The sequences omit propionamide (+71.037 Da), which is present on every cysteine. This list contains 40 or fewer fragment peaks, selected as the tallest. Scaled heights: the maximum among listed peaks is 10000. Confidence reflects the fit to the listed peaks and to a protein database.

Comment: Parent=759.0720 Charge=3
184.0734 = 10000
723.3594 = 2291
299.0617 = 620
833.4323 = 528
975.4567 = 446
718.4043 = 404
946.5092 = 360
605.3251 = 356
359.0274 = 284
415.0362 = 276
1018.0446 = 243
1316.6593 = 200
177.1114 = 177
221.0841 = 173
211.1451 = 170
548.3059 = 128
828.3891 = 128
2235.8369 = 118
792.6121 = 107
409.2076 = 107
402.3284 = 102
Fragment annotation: 548.31 [y5]; 605.33 [y6]; 718.40 [y7]; 833.43 [y8]; 946.51 [y9]
Top candidate: GAIPPVDYANAFLLDIGAQTTK
How sure: weak
Next best: none found
Neutral mass: 2274.194 Da

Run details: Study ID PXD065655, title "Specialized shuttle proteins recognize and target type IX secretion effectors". The sample material stems from Flavobacterium johnsoniae. The sample: strain: CJ1827 (streptomycin-resistant derivative of ATCC 17061); material: cell lysate; medium: Casitone Yeast Extract (CYE); extract: anti-GFP co-immunoprecipitation after DSSO cross-linking. The protease here was trypsin. Instrument = Q Exactive Plus. These are deconvoluted peaks, so an ion of higher charge, the precursor included, can appear at its 1+ m/z.